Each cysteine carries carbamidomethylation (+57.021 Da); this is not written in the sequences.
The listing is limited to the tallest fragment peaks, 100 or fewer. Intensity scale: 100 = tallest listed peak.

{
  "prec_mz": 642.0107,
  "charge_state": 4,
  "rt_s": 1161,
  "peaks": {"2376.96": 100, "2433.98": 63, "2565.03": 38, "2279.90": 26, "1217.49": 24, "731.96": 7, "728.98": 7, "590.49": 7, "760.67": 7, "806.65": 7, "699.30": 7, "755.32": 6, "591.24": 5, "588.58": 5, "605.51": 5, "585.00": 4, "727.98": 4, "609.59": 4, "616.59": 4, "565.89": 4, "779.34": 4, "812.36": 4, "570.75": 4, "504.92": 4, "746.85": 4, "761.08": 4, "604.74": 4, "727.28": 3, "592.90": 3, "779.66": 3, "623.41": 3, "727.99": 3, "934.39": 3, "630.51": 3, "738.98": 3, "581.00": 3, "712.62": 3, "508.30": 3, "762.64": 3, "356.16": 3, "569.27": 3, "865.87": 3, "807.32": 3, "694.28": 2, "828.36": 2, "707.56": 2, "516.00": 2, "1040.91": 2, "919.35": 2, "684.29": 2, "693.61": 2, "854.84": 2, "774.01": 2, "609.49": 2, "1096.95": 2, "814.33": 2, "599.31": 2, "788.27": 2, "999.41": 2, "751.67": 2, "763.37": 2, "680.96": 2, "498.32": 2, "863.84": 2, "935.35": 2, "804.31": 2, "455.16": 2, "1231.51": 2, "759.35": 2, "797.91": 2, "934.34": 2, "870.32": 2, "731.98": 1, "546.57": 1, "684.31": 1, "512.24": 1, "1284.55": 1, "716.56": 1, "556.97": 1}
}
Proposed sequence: MGPSGGEGMEPERRDS(+79.97)QDGSSYR 75% or MGPS(+79.97)GGEGMEPERRDSQDGSSYR 20%
The peaks do not settle the modification site.
Protein: LIM and SH3 domain protein 1 (LASP1, Q14847)
Residues: 131-153
Species: Homo sapiens
Observed mass: 2564.014 Da
Peaks accounted for for the first candidate:
m/z 512.24: y4
m/z 569.27: y5
m/z 684.29: y6
m/z 693.61: y17³⁺
m/z 712.62: y18³⁺
m/z 804.31: b9
m/z 812.36: y7
m/z 828.36: b16-H3PO4²⁺
m/z 1096.95: y19²⁺
m/z 1217.49: y22²⁺
m/z 2279.90: y20
m/z 2376.96: y21
m/z 2433.98: y22
m/z 2565.03: parent

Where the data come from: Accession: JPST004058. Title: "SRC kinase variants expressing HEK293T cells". This sample is of Homo sapiens origin. Sample conditions: strain: HEK293T; material: cell lysate; extract: TiO2 phosphopeptide enrichment; genotype: GFP only (control). The proteins had been digested by trypsin.